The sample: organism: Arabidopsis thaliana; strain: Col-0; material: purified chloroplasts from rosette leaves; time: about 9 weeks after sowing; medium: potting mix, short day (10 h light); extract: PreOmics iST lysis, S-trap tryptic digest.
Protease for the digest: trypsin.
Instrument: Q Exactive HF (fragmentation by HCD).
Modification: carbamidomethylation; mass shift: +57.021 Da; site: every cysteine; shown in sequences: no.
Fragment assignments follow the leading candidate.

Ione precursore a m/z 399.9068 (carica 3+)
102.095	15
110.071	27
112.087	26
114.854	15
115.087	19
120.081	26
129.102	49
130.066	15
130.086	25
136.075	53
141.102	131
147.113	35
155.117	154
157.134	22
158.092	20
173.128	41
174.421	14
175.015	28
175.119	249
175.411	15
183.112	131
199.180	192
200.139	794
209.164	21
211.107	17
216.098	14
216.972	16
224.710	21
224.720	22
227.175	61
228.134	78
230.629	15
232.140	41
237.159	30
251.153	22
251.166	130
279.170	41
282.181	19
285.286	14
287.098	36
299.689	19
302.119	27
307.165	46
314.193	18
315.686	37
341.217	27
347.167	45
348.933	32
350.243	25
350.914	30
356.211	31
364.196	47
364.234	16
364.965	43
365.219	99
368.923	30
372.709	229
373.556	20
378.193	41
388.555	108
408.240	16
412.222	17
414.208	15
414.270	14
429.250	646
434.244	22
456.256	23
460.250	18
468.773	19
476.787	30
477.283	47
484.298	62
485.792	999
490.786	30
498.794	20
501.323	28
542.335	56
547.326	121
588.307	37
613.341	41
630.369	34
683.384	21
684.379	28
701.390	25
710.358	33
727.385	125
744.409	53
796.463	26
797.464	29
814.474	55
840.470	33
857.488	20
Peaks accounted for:
y1 +R: 175.119
y4 +RGL: 501.323
y4++: 251.166
y8: 857.488
y8++: 429.250
y9++ +I: 485.792
y10++ +I: 542.335
b2 +NI: 228.134
b3 +I: 341.217
y1-NH3: 158.092
y4-NH3: 484.298
y8-NH3: 840.470
y9-H2O++: 476.787
y9-NH3++: 477.283
b2-NH3: 211.107
a2: 200.139
internal-II-CO: 199.180
internal-II: 227.175
imm R-NH3: 112.087
Peptide call: NIIDGIARGLR
Probability correct: 50%
Not ruled out: NIIDGLARGLR (50%)
Leucine and isoleucine cannot be told apart here.